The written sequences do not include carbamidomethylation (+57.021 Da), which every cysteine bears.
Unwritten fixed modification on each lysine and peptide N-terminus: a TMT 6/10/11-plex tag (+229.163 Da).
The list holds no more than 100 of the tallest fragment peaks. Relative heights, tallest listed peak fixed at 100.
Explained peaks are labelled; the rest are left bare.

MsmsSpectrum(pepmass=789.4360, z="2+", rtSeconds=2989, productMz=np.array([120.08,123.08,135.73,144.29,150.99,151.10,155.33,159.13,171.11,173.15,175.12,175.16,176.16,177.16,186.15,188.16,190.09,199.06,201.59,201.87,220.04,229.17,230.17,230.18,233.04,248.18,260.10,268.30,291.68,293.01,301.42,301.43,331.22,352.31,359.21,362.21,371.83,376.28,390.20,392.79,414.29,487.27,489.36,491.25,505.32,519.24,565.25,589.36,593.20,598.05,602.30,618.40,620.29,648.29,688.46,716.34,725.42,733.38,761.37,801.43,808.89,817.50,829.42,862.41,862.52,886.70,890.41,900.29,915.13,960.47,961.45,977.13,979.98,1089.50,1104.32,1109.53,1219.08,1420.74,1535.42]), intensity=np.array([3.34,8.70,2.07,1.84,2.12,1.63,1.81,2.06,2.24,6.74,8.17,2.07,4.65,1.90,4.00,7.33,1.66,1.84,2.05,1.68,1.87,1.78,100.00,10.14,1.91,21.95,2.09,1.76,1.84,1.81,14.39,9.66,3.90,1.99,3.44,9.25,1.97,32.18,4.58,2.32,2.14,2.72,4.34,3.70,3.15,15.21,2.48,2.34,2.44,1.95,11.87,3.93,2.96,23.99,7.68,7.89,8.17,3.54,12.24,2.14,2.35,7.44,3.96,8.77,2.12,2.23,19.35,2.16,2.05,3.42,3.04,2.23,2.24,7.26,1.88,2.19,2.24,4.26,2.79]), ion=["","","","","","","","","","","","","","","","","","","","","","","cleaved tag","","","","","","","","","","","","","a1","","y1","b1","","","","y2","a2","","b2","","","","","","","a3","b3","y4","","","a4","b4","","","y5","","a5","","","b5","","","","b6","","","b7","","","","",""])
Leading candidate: CEELEAQLK 0.99
Calculated monoisotopic mass: 1576.8536 Da
Mass error: +2.4 ppm
Explained intensity: 53%
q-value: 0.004
Protein: Coiled-coil domain-containing protein 92 (Ccdc92, Q8VDN4)
Position in protein: 71-79
Stretches of unproven order: none
Likely interfering peptide: EQDNLMLEK (2+, m/z 789.43): b2 487.27, y2 505.32, b3 602.30, y3 618.40, b4 716.34, b5 829.42, y5 862.52, b6 960.47

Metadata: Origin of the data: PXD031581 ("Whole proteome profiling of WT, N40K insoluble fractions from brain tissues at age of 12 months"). Derived from Mus musculus. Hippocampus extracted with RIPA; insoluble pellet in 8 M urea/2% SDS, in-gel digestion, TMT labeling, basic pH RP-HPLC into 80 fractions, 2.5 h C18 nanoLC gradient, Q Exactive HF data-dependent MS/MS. Recorded for this sample: run type: fraction series; material: hippocampus; time: 12 months of age; extract: RIPA-insoluble fraction (8 M urea, 2% SDS); tmt mix: wild type and N40K transgenic; fraction: 29. The proteins had been digested by trypsin. The fragmentation method was HCD, and the measurements were made on Q Exactive HF.